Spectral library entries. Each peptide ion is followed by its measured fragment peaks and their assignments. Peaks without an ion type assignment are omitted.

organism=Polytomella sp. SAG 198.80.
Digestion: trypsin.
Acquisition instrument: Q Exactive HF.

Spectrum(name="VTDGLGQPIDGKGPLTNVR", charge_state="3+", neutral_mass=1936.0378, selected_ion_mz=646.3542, mz=[143.118,171.113,173.129,175.119,186.088,283.139,286.139,301.151,326.172,343.159,373.173,388.230,471.282,489.276,511.290,528.793,568.304,585.334,602.357,624.850,633.861,688.878,699.418,726.398,756.436,811.447,868.964,884.527,941.551,1056.580,1266.714], I=[2.5,4.2,3.5,3.8,1.0,1.4,3.0,1.1,3.2,1.1,1.5,14.8,5.9,2.7,5.8,13.9,1.5,3.9,1.5,8.1,35.4,14.3,11.5,3.9,50.4,10.7,9.5,4.7,61.7,86.4,100.0], annotation=["GL-CO internal","GL internal","a2","y1","GQ internal","GQP internal","DGL internal","DGK internal","PID internal","DGLG internal","b4","y3","y9^2","y4","PIDGK internal","y10^2","PIDGKG internal","y11^2","y5","y12-H2O^2","y12^2","y13-H2O^2","y6","y14^2","y7","y16^2","y17^2","y8","y9","y10","y12"])
Assignment confidence: high

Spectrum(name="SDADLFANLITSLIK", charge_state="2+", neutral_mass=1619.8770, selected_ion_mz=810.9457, mz=[120.081,129.102,130.086,147.112,197.127,201.123,203.066,215.139,228.132,229.116,233.166,260.196,261.158,274.102,333.156,371.121,373.278,389.130,460.311,502.216,561.360,901.562,972.600,1119.662], I=[5.4,3.0,1.7,2.8,1.5,3.9,10.6,2.3,4.3,2.8,2.7,6.0,4.1,7.5,4.6,6.7,4.4,31.2,8.8,7.8,17.9,16.6,100.0,92.9], annotation=["immonium F","y1-H2O","y1-NH3","y1","IT-H2O internal","SL internal","b2","IT internal","NL internal","DL internal","LF-CO internal","y2","LF internal","b3","FAN internal","b4-H2O","y3","b4","y4","b5","y5","y8","y9","y10"])
Assignment confidence: high

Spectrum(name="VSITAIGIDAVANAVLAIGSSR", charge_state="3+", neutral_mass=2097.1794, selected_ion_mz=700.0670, mz=[158.092,171.112,175.119,186.087,257.124,282.180,286.140,329.178,349.183,357.177,373.210,389.175,401.240,406.203,454.265,472.272,502.264,519.288,567.342,585.360,590.323,703.407,802.471,870.482,873.504,941.526,987.552,1041.565,1058.593], I=[1.1,1.0,1.8,1.3,1.3,3.1,3.5,1.4,3.5,3.8,1.6,2.3,2.0,22.4,8.2,4.1,2.3,27.0,3.8,3.8,51.2,100.0,49.3,8.9,25.3,15.4,40.3,12.0,54.4], annotation=["y1-NH3","IG internal","y1","AN internal","ANA internal","b3-H2O","GID internal","AIGS internal","y3","GIDA internal","SITA internal","y4-NH3","b4","y4","b5-H2O","b5","y5-NH3","y5","b6-H2O","b6","y6","y7","y8","b9","y9","b10","y10","y11-NH3","y11"])
Assignment confidence: high

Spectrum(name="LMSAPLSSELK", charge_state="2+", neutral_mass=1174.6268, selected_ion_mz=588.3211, mz=[129.102,130.086,141.102,147.113,169.098,217.137,245.131,260.197,280.168,286.103,298.177,304.114,314.153,332.165,371.230,387.224,389.242,417.199,476.265,514.251,563.302,627.334,676.390,755.430,773.440,844.471,931.510], I=[8.0,2.4,1.7,5.0,3.1,16.4,6.3,6.4,1.9,1.4,5.2,1.5,4.8,3.4,4.8,4.9,3.0,2.2,6.8,13.6,21.1,6.7,5.7,5.1,98.0,19.7,100.0], annotation=["y1-H2O","y1-NH3","AP-CO internal","y1","AP internal","a2","b2","y2","PLS-H2O internal","SSE-H2O internal","PLS internal","SSE internal","b3-H2O","b3","y3-H2O","y7^2","y3","LSSE internal","y4","PLSSE internal","y5","PLSSEL internal","y6","y7-H2O","y7","y8","y9"])
Assignment confidence: high